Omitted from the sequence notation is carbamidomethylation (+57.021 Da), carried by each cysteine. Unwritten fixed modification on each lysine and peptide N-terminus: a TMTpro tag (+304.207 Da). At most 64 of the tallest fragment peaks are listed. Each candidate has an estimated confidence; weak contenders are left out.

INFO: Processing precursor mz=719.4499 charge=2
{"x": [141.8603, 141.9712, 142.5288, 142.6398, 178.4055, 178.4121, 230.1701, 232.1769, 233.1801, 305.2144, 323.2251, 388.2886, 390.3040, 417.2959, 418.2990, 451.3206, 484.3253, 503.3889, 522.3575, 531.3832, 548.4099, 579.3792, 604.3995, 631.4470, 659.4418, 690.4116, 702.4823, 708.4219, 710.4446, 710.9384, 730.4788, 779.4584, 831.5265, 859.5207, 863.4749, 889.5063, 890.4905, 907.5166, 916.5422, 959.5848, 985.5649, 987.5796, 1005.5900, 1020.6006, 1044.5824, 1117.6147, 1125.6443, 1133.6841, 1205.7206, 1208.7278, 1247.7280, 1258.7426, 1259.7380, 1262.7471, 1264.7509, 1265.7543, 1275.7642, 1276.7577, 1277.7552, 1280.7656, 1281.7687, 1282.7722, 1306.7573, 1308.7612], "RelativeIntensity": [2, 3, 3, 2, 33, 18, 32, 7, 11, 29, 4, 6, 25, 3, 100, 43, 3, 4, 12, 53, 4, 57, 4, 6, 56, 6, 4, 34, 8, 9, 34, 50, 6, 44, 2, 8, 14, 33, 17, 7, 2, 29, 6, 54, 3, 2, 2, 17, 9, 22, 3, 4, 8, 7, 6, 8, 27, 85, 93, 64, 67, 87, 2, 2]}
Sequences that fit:
1. LLQAEQK [75%]
Neutral mass: 1436.885 Da
Annotated peaks: 451.3206 = y(1), 579.3792 = y(2), 708.4219 = y(3), 779.4584 = y(4), 907.5166 = y(5), 1020.6006 = y(6), 418.2990 = b(1), 531.3832 = b(2), 659.4418 = b(3), 730.4788 = b(4), 859.5207 = b(5), 987.5796 = b(6), 690.4116 = y(3)-H2O, 889.5063 = y(5)-H2O, 890.4905 = y(5)-NH3, 390.3040 = a(1), 503.3889 = a(2), 631.4470 = a(3), 702.4823 = a(4), 831.5265 = a(5), 959.5848 = a(6), 710.4446 = precursor-H2O²⁺, 710.9384 = precursor-NH3²⁺, 305.2144 = tag ion

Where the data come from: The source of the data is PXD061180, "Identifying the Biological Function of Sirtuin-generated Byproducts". Sample from Homo sapiens. Sample conditions: strain: HCT116; material: cell lysate; extract: soluble fraction after 48-58 °C heat gradient; multiplexed treatments: water control, O-acetyl-ADP-ribose, ADP-ribose, nicotinamide, NAD, AMP (1 mM each). Cleavage enzyme: trypsin. Recorded with HCD fragmentation (instrument: Orbitrap Fusion Lumos).